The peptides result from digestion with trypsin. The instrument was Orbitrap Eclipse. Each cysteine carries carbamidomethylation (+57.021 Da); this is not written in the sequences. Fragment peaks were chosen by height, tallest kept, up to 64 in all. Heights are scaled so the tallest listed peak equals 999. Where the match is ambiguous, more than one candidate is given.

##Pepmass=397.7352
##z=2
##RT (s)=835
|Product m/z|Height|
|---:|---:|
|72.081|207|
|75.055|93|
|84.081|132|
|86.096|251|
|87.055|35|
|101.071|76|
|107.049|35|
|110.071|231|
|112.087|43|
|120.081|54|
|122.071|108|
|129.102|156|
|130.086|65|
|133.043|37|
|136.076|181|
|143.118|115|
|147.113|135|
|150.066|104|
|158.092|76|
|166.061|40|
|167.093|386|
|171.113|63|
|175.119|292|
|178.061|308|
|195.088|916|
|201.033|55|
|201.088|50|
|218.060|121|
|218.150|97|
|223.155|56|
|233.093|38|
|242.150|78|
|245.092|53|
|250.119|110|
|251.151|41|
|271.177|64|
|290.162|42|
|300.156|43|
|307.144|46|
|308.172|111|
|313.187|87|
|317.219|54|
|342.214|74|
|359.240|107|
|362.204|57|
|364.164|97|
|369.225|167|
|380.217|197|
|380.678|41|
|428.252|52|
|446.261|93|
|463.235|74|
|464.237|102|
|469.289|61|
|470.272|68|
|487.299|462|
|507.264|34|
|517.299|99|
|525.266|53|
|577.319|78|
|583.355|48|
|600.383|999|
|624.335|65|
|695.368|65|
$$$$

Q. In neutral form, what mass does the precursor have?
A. 793.456 Da, obtained as 2 × (m/z − 1.00728).

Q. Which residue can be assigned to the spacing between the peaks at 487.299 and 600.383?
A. The gap is 113.084, which matches leucine or isoleucine (L/I), residue mass 113.084.

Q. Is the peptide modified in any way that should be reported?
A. No modifications to list.

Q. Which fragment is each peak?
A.
86.096  Imm-L/I
101.071  Imm-Q
110.071  Imm-H
112.087  Imm-R-NH3
158.092  y1-NH3+
167.093  a2+
175.119  y1+
195.088  b2+
223.155  HL-CO internal
242.150  LQ internal
251.151  HL internal
271.177  y2-NH3+
290.162  b3-H2O+
308.172  b3+
313.187  LQA internal
342.214  y3-NH3+
359.240  y3+
369.225  y6++
469.289  y4-H2O+
470.272  y4-NH3+
487.299  y4+
507.264  b5+
583.355  y5-NH3+
600.383  y5+

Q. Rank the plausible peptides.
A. GHLQALR
Estimated probability: 99%
Probably co-isolated: VAVYSQK, charge 2, m/z 397.72; its peaks: y1+ 147.113, b2+ 171.113, y3+ 362.204, y4+ 525.266, y5+ 624.335, y6+ 695.368